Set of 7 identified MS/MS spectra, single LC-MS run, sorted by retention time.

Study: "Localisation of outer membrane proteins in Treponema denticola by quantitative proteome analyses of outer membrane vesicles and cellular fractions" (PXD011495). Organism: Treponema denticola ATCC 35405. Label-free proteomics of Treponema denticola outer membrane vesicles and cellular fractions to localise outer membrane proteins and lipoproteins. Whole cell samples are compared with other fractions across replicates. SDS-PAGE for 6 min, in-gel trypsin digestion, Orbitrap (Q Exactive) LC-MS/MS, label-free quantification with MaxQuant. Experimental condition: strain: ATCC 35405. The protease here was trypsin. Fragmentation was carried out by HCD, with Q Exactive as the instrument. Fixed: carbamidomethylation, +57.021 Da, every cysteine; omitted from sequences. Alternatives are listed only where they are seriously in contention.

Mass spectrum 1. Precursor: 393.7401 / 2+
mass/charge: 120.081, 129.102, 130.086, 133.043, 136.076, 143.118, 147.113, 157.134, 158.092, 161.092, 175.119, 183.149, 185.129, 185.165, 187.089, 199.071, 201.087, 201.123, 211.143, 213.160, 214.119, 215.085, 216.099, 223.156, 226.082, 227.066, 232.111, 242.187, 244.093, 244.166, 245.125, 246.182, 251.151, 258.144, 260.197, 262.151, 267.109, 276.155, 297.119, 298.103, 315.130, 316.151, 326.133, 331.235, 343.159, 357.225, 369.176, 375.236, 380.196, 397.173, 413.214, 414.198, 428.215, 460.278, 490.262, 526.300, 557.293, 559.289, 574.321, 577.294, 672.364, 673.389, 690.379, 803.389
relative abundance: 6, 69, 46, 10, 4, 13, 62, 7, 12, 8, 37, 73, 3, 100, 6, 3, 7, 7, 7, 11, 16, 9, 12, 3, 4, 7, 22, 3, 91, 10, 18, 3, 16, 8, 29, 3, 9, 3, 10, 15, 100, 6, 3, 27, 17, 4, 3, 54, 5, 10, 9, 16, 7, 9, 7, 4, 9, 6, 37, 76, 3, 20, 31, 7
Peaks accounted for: [(147.113, "y1 +K"), (260.197, "y2 +I"), (331.235, "y3 +A"), (460.278, "y4 +E"), (574.321, "y5 +N"), (673.389, "y6 +V"), (213.160, "b2 +LV"), (129.102, "y1-H2O"), (130.086, "y1-NH3"), (242.187, "y2-H2O"), (557.293, "y5-NH3"), (185.165, "a2"), (297.119, "internal NEA-H2O"), (315.130, "internal NEA"), (343.159, "internal VNE"), (414.198, "internal VNEA"), (428.215, "internal NEAI")]
Assignment: LVNEAIK
Confidence: very high
Also possible: none
Precursor mass error: +1.2 ppm | Bonds covered: 6 of 6 | Precursor neutral mass: 785.466 Da

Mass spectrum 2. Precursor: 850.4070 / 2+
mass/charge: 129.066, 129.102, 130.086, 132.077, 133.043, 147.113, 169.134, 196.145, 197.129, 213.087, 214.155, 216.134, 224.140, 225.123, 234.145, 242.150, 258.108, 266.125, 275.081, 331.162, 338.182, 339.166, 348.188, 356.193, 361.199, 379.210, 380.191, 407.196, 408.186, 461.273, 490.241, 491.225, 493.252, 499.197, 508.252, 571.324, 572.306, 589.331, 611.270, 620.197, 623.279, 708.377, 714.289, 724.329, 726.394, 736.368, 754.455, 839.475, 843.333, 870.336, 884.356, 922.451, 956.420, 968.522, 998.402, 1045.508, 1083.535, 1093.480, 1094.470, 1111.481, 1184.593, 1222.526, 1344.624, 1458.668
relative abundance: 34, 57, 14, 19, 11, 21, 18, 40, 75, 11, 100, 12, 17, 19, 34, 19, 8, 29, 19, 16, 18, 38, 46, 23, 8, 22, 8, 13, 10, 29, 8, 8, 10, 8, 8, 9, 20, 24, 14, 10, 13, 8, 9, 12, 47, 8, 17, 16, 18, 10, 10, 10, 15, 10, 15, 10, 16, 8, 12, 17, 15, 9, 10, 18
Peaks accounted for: [(147.113, "y1 +K"), (234.145, "y2 +S"), (348.188, "y3 +N"), (461.273, "y4 +I"), (589.331, "y5 +Q"), (726.394, "y6 +H"), (839.475, "y7 +I"), (968.522, "y8 +E"), (1083.535, "y9 +D"), (1184.593, "y10 +T"), (1344.624, "y11 +C"), (1458.668, "y12 +N"), (242.150, "b2 +QI"), (356.193, "b3 +N"), (1111.481, "b9"), (129.102, "y1-H2O"), (130.086, "y1-NH3"), (216.134, "y2-H2O"), (331.162, "y3-NH3"), (571.324, "y5-H2O"), (572.306, "y5-NH3"), (708.377, "y6-H2O"), (224.140, "b2-H2O"), (225.123, "b2-NH3"), (338.182, "b3-H2O"), (339.166, "b3-NH3"), (499.197, "b4-NH3"), (714.289, "b6-H2O"), (843.333, "b7-H2O"), (956.420, "b8-H2O"), (1093.480, "b9-H2O"), (1222.526, "b10-NH3"), (611.270, "b10-H2O^2+"), (214.155, "a2"), (266.125, "internal HQ"), (275.081, "internal NC"), (379.210, "internal IHQ"), (380.191, "internal EIH"), (493.252, "internal HQIN"), (508.252, "internal EIHQ"), (133.043, "imm. C(cam)")]
Assignment: QINCTDEIHQINSK
Confidence: very high
Also possible: none
Precursor mass error: -0.1 ppm | Bonds covered: 12 of 13 | Precursor neutral mass: 1698.799 Da

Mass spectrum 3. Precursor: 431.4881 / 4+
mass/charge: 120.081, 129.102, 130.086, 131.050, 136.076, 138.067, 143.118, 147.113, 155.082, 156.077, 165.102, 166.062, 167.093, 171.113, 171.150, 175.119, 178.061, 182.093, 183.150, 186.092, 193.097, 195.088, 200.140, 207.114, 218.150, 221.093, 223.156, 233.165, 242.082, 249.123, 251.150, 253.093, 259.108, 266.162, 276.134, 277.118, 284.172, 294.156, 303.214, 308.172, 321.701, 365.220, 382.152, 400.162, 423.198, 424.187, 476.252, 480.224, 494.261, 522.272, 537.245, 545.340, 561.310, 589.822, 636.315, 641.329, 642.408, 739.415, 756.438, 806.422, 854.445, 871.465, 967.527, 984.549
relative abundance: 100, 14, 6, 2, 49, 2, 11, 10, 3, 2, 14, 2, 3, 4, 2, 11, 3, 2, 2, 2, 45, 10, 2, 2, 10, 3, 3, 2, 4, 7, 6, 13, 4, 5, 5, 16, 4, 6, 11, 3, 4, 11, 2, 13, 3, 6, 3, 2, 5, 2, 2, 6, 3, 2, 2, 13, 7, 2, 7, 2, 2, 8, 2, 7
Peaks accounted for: [(175.119, "y1 +R"), (303.214, "y2 +K"), (545.340, "y4 +LE"), (321.701, "y5^2+ +P"), (756.438, "y6 +N"), (871.465, "y7 +D"), (984.549, "y8 +L"), (561.310, "y9^2+ +H"), (589.822, "y10^2+ +G"), (276.134, "b2 +FQ"), (739.415, "y6-NH3"), (854.445, "y7-NH3"), (967.527, "y8-NH3"), (259.108, "b2-NH3"), (294.156, "internal VGH"), (308.172, "internal GHL"), (423.198, "internal GHLD"), (480.224, "internal HLDN"), (120.081, "imm. F")]
Assignment: FQAVVGHLDNPLEKR
Confidence: very high
Also possible: none
Precursor mass error: +1.2 ppm | Bonds covered: 10 of 14 | Precursor neutral mass: 1721.923 Da

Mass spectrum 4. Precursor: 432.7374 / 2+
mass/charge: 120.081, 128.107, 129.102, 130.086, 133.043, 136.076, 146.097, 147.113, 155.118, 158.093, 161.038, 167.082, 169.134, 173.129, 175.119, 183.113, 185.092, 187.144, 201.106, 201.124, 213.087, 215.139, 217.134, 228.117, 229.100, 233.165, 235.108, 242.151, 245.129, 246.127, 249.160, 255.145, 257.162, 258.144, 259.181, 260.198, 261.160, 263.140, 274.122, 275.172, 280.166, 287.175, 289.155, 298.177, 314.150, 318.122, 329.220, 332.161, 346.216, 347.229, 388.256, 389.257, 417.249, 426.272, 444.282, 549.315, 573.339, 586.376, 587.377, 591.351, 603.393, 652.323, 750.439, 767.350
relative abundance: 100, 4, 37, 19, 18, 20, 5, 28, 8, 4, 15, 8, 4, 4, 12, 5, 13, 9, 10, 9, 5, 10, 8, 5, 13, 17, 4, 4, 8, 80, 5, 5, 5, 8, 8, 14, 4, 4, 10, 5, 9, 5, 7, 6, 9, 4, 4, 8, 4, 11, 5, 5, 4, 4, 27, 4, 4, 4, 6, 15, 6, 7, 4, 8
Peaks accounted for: [(147.113, "y1 +K"), (260.198, "y2 +L"), (347.229, "y3 +S"), (444.282, "y4 +P"), (591.351, "y5 +F"), (274.122, "b2 +CI"), (129.102, "y1-H2O"), (130.086, "y1-NH3"), (329.220, "y3-H2O"), (426.272, "y4-H2O"), (573.339, "y5-H2O"), (287.175, "y5-H2O^2+"), (133.043, "a1"), (246.127, "a2"), (167.082, "internal PS-H2O"), (173.129, "internal SL-CO"), (183.113, "internal SL-H2O"), (185.092, "internal PS"), (201.124, "internal SL"), (217.134, "internal FP-CO"), (233.165, "internal IF-CO"), (245.129, "internal FP"), (261.160, "internal IF"), (280.166, "internal PSL-H2O"), (298.177, "internal PSL"), (314.150, "internal FPS-H2O"), (332.161, "internal FPS"), (120.081, "imm. F")]
Assignment: CIFPSLK
Confidence: very high
Also possible: none
Precursor mass error: +3.2 ppm | Bonds covered: 5 of 6 | Precursor neutral mass: 863.460 Da

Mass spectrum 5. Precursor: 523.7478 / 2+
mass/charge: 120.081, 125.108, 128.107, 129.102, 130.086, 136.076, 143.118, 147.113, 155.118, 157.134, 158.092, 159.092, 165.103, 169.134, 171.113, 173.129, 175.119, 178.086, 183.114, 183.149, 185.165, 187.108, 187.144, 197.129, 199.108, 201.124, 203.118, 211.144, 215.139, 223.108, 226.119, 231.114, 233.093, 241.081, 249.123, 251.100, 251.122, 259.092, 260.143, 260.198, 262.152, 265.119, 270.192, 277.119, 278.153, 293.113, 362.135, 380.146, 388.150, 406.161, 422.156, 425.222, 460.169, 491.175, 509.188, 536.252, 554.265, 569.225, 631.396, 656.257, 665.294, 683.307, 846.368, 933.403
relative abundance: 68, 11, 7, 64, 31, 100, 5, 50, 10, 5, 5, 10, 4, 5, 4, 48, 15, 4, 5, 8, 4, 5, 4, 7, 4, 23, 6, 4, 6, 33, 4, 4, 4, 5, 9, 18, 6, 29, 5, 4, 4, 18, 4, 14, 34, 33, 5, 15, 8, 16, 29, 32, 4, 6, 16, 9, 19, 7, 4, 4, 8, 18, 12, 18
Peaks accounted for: [(147.113, "y1 +K"), (278.153, "y2 +M"), (425.222, "y3 +F"), (554.265, "y4 +E"), (683.307, "y5 +E"), (846.368, "y6 +Y"), (933.403, "y7 +S"), (201.124, "b2 +LS"), (129.102, "y1-H2O"), (130.086, "y1-NH3"), (260.143, "y2-H2O"), (536.252, "y4-H2O"), (665.294, "y5-H2O"), (183.114, "b2-H2O"), (173.129, "a2"), (241.081, "internal EE-H2O"), (249.123, "internal EF-CO"), (259.092, "internal EE"), (265.119, "internal YE-CO"), (277.119, "internal EF"), (293.113, "internal YE"), (362.135, "internal SYE-H2O"), (380.146, "internal SYE"), (388.150, "internal EEF-H2O"), (406.161, "internal EEF"), (422.156, "internal YEE"), (509.188, "internal SYEE"), (569.225, "internal YEEF"), (120.081, "imm. F"), (136.076, "imm. Y")]
Assignment: LSYEEFMK
Confidence: very high
Also possible: none
Precursor mass error: +1.9 ppm | Bonds covered: 7 of 7 | Precursor neutral mass: 1045.481 Da

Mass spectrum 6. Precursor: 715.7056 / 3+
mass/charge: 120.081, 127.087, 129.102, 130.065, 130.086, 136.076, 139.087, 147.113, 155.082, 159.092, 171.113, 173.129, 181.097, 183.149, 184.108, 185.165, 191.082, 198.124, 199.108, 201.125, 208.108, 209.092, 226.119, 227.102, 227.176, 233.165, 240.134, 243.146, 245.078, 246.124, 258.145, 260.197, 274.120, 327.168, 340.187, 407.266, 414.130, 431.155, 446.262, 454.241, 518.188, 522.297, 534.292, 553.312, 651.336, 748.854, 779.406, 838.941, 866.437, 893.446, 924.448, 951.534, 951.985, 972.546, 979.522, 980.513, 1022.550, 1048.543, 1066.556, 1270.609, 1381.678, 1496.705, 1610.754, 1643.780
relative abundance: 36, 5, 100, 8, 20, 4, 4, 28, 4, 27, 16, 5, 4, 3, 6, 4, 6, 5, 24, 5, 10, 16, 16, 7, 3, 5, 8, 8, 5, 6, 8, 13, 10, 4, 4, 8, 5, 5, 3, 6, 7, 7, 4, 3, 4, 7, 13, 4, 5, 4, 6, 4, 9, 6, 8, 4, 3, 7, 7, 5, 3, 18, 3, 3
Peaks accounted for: [(147.113, "y1 +K"), (260.197, "y2 +I"), (407.266, "y3 +F"), (522.297, "y4 +D"), (651.336, "y5 +E"), (924.448, "y7 +SW"), (838.941, "y14^2+"), (951.985, "y16^2+ +PE"), (243.146, "b2 +KN"), (129.102, "y1-H2O"), (130.086, "y1-NH3"), (226.119, "b2-NH3"), (431.155, "internal WED"), (454.241, "internal PEAR"), (518.188, "internal SWED"), (120.081, "imm. F"), (159.092, "imm. W")]
Assignment: KNPEARPIDSISWEDFIK
Confidence: high
Also possible: none
Precursor mass error: +2.2 ppm | Bonds covered: 8 of 17 | Precursor neutral mass: 2144.095 Da

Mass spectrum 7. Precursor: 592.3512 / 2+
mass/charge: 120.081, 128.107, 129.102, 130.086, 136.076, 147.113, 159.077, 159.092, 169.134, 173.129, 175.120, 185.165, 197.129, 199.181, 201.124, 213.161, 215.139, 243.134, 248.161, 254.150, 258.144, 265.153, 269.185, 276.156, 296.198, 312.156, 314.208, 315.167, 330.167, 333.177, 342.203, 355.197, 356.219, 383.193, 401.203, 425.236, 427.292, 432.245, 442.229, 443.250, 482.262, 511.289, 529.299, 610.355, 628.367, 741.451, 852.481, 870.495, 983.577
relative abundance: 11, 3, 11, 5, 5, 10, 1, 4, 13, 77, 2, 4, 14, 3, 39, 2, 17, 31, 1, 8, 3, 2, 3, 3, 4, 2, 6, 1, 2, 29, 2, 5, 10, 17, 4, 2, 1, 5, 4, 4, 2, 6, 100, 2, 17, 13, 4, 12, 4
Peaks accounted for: [(147.113, "y1 +K"), (276.156, "y2 +E"), (333.177, "y3 +G"), (432.245, "y4 +V"), (529.299, "y5 +P"), (265.153, "y5^2+"), (628.367, "y6 +V"), (741.451, "y7 +L"), (870.495, "y8 +E"), (983.577, "y9 +I"), (201.124, "b2 +SL"), (314.208, "b3 +I"), (443.250, "b4 +E"), (129.102, "y1-H2O"), (130.086, "y1-NH3"), (258.144, "y2-H2O"), (315.167, "y3-H2O"), (511.289, "y5-H2O"), (610.355, "y6-H2O"), (852.481, "y8-H2O"), (296.198, "b3-H2O"), (425.236, "b4-H2O"), (173.129, "a2"), (169.134, "internal VP-CO"), (185.165, "internal LV-CO"), (197.129, "internal VP"), (213.161, "internal LV"), (215.139, "internal IE-CO"), (243.134, "internal IE"), (254.150, "internal PVG"), (342.203, "internal ELV"), (356.219, "internal LIE"), (383.193, "internal PVGE")]
Assignment: SLIELVPVGEK
Confidence: very high
Also possible: none
Precursor mass error: +1.6 ppm | Bonds covered: 9 of 10 | Precursor neutral mass: 1182.688 Da